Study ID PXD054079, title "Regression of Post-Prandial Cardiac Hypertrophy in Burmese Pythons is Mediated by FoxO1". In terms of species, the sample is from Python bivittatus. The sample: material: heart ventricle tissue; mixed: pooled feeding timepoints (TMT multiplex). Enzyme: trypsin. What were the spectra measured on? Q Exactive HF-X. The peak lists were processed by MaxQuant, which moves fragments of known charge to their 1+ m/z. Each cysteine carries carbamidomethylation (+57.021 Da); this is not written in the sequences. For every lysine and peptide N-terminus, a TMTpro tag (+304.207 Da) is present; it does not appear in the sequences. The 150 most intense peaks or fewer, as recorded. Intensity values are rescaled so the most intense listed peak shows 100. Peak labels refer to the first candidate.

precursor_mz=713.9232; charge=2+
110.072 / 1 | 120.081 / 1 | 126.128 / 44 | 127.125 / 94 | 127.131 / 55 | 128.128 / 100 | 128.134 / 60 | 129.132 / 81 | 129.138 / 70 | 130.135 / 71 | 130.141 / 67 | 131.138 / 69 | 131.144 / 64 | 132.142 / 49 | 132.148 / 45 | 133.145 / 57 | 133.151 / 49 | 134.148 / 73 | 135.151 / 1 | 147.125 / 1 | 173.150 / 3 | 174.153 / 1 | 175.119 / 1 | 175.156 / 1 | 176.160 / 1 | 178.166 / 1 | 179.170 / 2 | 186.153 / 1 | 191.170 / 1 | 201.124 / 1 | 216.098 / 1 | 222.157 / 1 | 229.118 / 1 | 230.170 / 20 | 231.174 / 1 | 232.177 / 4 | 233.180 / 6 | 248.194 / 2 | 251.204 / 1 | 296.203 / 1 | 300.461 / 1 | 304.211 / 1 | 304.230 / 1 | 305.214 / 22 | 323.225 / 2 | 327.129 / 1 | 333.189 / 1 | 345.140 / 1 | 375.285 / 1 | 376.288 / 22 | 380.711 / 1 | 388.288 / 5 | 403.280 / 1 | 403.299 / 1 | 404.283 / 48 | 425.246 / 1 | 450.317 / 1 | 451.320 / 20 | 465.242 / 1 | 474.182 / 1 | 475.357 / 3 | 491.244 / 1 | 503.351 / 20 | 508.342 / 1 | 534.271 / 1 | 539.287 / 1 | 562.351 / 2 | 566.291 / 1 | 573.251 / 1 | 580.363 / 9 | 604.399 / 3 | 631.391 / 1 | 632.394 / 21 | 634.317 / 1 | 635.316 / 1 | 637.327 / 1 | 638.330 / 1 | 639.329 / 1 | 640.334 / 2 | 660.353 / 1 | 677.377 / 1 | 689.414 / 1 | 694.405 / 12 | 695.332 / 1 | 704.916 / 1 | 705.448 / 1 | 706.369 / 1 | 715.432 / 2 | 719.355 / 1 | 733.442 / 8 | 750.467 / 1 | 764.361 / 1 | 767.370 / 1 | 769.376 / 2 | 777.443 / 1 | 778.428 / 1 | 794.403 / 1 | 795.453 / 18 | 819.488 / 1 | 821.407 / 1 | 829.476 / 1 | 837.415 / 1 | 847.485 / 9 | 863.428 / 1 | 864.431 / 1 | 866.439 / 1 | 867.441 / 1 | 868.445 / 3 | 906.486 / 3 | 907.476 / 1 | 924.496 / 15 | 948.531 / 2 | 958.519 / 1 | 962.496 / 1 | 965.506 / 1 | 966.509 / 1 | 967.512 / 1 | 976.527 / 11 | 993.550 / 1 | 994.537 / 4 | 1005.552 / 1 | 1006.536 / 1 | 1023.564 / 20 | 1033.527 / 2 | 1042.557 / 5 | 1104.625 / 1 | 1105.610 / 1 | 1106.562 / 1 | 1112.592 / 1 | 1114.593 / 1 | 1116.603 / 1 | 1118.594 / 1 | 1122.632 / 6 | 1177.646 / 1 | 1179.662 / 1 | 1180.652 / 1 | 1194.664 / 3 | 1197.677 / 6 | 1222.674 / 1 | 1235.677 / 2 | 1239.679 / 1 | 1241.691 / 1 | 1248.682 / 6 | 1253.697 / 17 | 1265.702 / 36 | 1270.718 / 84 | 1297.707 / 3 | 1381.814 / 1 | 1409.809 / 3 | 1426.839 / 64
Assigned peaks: {"451.320": "y1 +K", "580.363": "y2 +E", "694.405": "y3 +N", "795.453": "y4 +T", "924.496": "y5 +E", "1023.564": "y6 +V", "404.283": "b1 +V", "503.351": "b2 +V", "632.394": "b3 +E", "733.442": "b4 +T", "847.485": "b5 +N", "976.527": "b6 +E", "562.351": "y2-H2O", "677.377": "y3-NH3", "777.443": "y4-H2O", "778.428": "y4-NH3", "906.486": "y5-H2O", "907.476": "y5-NH3", "1005.552": "y6-H2O", "1006.536": "y6-NH3", "829.476": "b5-H2O", "958.519": "b6-H2O", "376.288": "a1", "475.357": "a2", "604.399": "a3", "705.448": "a4", "819.488": "a5", "948.531": "a6", "704.916": "prec-H2O 2+", "1426.839": "prec", "201.124": "int VE-CO", "216.098": "int TN", "229.118": "int VE", "327.129": "int ETN-H2O", "345.140": "int ETN", "474.182": "int ETNE", "305.214": "cleaved tag", "126.128": "reporter ion", "127.125": "reporter ion", "127.131": "reporter ion", "128.128": "reporter ion", "128.134": "reporter ion", "129.132": "reporter ion", "129.138": "reporter ion", "130.135": "reporter ion", "130.141": "reporter ion", "131.138": "reporter ion", "131.144": "reporter ion", "132.142": "reporter ion", "132.148": "reporter ion", "133.145": "reporter ion", "133.151": "reporter ion", "134.148": "reporter ion", "135.151": "reporter ion"}
Likeliest peptide: VVETNEK
P(correct): 0.99
Precursor mass error: -0.4 ppm
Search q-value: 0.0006
From protein: 2'-phosphotransferase (TRPT1, A0A9F2WHR5)
Observed mass: 1425.832 Da
Order not fixed by the main ion series: none